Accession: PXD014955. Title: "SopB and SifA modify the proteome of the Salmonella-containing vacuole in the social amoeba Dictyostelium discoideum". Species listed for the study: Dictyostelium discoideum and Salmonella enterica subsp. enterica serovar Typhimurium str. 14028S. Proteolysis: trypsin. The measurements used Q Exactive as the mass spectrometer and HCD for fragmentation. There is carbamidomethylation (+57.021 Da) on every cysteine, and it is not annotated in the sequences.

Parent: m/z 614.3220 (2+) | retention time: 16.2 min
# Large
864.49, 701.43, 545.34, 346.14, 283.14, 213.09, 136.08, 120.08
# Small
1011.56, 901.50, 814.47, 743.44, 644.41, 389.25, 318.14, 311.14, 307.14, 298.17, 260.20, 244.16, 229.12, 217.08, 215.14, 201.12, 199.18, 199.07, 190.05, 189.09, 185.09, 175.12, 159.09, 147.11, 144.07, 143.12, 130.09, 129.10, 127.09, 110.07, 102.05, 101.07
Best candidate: DTFYGVGVLTR
Match probability: 99%
Mods: none | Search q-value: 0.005 | From protein: Dolichyl-diphosphooligosaccharide--protein glycosyltransferase subunit swp1 (swp1, Q54HG9) | Species: Dictyostelium discoideum | Precursor neutral mass: 1226.629 Da | Residues the ladder does not order: D1-T2, G7-V8, L9-T10
Assigned peaks: F immonium = 120.08, Y immonium = 136.08, y1 = 175.12, a2 = 189.09, b2-H2O = 199.07, int LT = 215.14, b2 = 217.08, int FY-CO = 283.14, int FY = 311.14, b3-H2O = 346.14, y3 = 389.25, y5 = 545.34, y6 = 644.41, y7 = 701.43, y8 = 864.49, y9 = 1011.56